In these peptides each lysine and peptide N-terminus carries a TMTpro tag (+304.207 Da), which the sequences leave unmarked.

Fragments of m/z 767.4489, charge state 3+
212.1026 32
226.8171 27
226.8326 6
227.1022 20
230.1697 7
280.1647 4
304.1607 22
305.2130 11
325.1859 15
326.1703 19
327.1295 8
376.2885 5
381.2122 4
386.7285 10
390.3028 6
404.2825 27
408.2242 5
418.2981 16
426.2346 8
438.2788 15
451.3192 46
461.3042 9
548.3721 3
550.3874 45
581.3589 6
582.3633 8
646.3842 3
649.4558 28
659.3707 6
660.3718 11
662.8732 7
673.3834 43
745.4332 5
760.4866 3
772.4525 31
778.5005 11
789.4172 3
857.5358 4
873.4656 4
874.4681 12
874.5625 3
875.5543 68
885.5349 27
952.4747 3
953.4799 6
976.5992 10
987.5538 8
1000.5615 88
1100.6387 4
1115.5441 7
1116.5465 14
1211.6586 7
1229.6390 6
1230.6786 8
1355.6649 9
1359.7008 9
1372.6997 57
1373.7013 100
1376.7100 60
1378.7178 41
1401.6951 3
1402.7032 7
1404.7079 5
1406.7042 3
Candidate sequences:
* VGPDVLDPNLTPEVVK, confident
Mods: only the fixed ones
Elemental formula: C92[13C]14H176N20[15N]4O31
Error: -1.6 ppm
Backbone bonds with an ion: 13 of 15
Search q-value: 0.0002
Precursor neutral mass: 2299.325 Da
Residues whose order the peaks leave open: P3-D4, P8-N9
Peaks accounted for: PN internal = 212.10, PE internal = 227.10, intact tag = 305.21, PNL internal = 325.19, LDP internal = 326.17, DPN internal = 327.13, a1 = 376.29, b1 = 404.28, PNLT internal = 426.23, y5^2 = 438.28, y1 = 451.32, b2 = 461.30, y2 = 550.39, y3 = 649.46, b4 = 673.38, y4-H2O = 760.49, b5 = 772.45, y4 = 778.50, y5-H2O = 857.54, y5 = 875.55, b6 = 885.53, y6 = 976.60, b7 = 1000.56, b9 = 1211.66

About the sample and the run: The proteins were cleaved with trypsin. The measurements were made on Orbitrap Fusion Lumos.